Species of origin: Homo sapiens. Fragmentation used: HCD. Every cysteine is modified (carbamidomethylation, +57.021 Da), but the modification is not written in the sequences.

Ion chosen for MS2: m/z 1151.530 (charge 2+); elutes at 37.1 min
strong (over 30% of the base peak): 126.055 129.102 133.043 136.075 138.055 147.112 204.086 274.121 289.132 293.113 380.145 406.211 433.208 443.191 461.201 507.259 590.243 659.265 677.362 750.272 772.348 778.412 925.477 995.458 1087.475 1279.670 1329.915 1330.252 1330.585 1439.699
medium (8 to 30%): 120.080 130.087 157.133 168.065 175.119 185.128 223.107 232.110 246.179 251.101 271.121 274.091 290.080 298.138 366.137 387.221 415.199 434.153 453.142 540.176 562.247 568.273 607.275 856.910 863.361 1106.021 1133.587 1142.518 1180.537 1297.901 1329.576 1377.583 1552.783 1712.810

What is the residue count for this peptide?
Number of residues: 19.

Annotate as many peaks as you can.
* 120.080 = Imm-F
* 129.102 = y1-H2O
* 130.087 = y1-NH3
* 133.043 = Imm-C(cam)
* 136.075 = Imm-Y
* 147.112 = y1
* 223.107 = int. SY-CO
* 246.179 = y2
* 251.101 = int. SY
* 274.121 = int. CL
* 289.132 = int. CK
* 290.080 = int. EC
* 293.113 = int. YE
* 298.138 = b3
* 380.145 = int. SYE
* 406.211 = y3
* 433.208 = a4
* 434.153 = int. CLC
* 443.191 = b4-H2O
* 453.142 = int. YEC
* 461.201 = b4
* 507.259 = y4
* 540.176 = int. SYEC
* 562.247 = a5
* 590.243 = b5
* 677.362 = y6
* 750.272 = b6
* 778.412 = y7
* 856.910 = y14^2+
* 863.361 = b7
* 925.477 = y8
* 1142.518 = parent-H2O^2+
* 1279.670 = y11
* 1377.583 = b11
* 1439.699 = y12
* 1552.783 = y13
* 1712.810 = y14

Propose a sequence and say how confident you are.
[-17.0265]-QVSYECLCKPEFTGLTCVK (prob. 0.98)

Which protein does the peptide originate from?
Protein delta homolog 1 (DLK1, P80370), residues 228 to 246.